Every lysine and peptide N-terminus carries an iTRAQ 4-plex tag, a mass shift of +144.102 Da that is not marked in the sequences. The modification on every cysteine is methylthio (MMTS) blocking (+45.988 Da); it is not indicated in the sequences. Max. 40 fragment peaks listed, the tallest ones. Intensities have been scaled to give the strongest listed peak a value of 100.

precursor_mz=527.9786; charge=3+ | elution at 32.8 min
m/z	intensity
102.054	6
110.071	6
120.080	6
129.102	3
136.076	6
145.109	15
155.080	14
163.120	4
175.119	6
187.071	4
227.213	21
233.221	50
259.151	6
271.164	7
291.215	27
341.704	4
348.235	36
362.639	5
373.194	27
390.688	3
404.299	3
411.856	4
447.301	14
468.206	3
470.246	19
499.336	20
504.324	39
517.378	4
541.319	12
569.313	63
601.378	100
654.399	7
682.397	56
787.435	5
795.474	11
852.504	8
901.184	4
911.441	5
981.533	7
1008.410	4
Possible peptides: {"NNPVLIGEPGVGK": 0.50, "NNPVIIGEPGVGK": 0.50}
The I/L forms fit the peaks equally well.
Annotated peaks (best match): 601.38 [y(5)]; 569.31 [b(4)]; 682.40 [b(5)]; 504.32 [y(4)]; 348.24 [y(2)]; 291.22 [y(1)]; 373.19 [b(2)]; 470.25 [b(3)]; 145.11 [intact tag]; 155.08 [int PG]; 447.30 [y(3)]; 541.32 [a(4)]; 795.47 [b(6)]; 852.50 [b(7)]; 654.40 [a(5)]; 102.05 [Imm-E]; 259.15 [b(1)]; 787.44 [y(7)]; 187.07 [int GE]

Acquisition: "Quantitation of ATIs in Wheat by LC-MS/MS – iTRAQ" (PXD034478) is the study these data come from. Organisms in this study: Triticum aestivum and Triticum turgidum subsp. durum. Conditions of this sample: material: wholemeal flour (grain); extract: total extractable protein (50% 1-propanol, Tris-HCl, DTT), tryptic peptides; itraq mix: control cultivar (114, 116) and ATI-silenced line (115, 117). Digestion: trypsin. Recorded on Q Exactive HF.